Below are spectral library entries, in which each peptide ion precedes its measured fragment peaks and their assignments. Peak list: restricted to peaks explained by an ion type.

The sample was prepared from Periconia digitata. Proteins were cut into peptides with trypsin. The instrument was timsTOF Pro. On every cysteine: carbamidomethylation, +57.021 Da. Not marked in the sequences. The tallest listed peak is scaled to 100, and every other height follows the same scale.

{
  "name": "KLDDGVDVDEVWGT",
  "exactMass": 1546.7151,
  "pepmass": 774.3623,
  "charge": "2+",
  "masses": [345.1520,363.1620,512.2310,584.2790,593.2780,628.3250,743.3490,842.4190,920.4020,957.4470,1058.4871,1086.4900,1185.5580,1371.6429,1428.6300],
  "heights": [5,15,3,4,4,12,4,13,3,9,7,45,100,28,22],
  "assignment": ["y3-H2O","y3","b5-NH3","b11-H2O++","b11++","b6","b7","b8","y8","b9","y10-H2O","b10","b11","b12","b13"]
}
Assignment confidence: 99%

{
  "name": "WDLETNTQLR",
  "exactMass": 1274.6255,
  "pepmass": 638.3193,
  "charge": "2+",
  "masses": [302.1110,416.2540,732.3930,861.4350,974.5240,1089.5430,1275.6260],
  "heights": [24,9,84,100,68,48,95],
  "assignment": ["b2","y3","y6","y7","y8","y9","prec"]
}
Assignment confidence: 99%

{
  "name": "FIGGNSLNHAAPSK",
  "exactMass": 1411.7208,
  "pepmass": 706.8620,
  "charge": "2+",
  "masses": [233.1650,316.1230,331.1950,472.2150,576.2710,592.3100,610.3320,633.3240,697.8580,724.3730,837.4510,1038.5370,1082.5330,1152.5610,1265.6530,1412.7190],
  "heights": [3,2,3,2,2,3,4,4,2,3,2,1,14,17,1,100],
  "assignment": ["a2","int. GGNS","y3","b5-NH3","b6","y6-H2O","y6","y13++","prec-H2O++","y7","y8","y10","b11","y12","y13","prec"]
}
Assignment confidence: 99%